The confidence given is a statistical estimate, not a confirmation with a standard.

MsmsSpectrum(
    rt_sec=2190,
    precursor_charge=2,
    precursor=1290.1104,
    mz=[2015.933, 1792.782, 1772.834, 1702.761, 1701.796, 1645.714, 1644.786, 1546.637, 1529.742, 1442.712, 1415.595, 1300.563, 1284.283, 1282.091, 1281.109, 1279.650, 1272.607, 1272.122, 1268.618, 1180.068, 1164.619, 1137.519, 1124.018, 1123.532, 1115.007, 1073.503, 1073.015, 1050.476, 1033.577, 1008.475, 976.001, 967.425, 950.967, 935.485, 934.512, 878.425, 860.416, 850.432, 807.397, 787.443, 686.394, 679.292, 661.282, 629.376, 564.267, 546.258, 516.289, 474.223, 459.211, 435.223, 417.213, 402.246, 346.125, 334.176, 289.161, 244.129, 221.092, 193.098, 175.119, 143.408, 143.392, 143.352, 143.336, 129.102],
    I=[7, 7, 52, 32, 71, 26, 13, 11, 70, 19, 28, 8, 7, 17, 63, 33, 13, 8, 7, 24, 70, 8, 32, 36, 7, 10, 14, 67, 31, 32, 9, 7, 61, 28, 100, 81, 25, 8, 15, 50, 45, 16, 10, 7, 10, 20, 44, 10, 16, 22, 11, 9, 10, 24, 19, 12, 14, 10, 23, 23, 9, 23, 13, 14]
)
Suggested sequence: GYLTEDKAGDSYDMVFTGININR [near certain]
Chemical formula: C112H171N29O39S
Theoretical neutral mass: 2578.2010 Da
Matched intensity: 84%
Bond coverage: 21 of 22
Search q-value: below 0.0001
Organism: Cellulophaga lytica
Order taken from the database: G1-Y2
Ion assignments:
* 934.512 = y8
* 878.425 = b8
* 1701.796 = y15
* 1164.619 = y10
* 1529.742 = y13
* 1050.476 = b10
* 1281.109 = prec-18^2+
* 950.967 = y17^2+
* 1772.834 = y16
* 787.443 = y7
* 686.394 = y6
* 516.289 = y4
* 1123.532 = y20^2+
* 1279.650 = y11
* 1008.475 = y18^2+
* 1033.577 = y9
* 1415.595 = b13
* 1645.714 = b15
* 860.416 = b8-18
* 1180.068 = y21^2+
* 334.176 = b3
* 175.119 = y1
* 435.223 = b4
* 546.258 = b5-18
* 1442.712 = y12
* 289.161 = y2
* 679.292 = b6
* 459.211 = internal LTED
* 807.397 = b7
* 221.092 = b2
* 1644.786 = y14
* 244.129 = internal DK
* 417.213 = b4-18
* 1546.637 = b14
* 474.223 = internal TEDK
* 564.267 = b5
* 346.125 = internal TED
* 661.282 = b6-18
* 193.098 = a2
* 402.246 = y3
* 850.432 = a8
* 1137.519 = b11
* 1300.563 = b12
* 967.425 = b18-17^2+
* 1792.782 = b16
* 2015.933 = y18
* 629.376 = y5
* 1115.007 = y20-17^2+

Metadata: The study's record names Cellulophaga lytica and Pseudosulfitobacter pseudonitzschiae. Conditions of this sample: material: cells from agar colonies; medium: RMAR agar (1.2% agar). For digestion, trypsin was used. The spectra come from Orbitrap Exploris 480, and fragmentation was by HCD.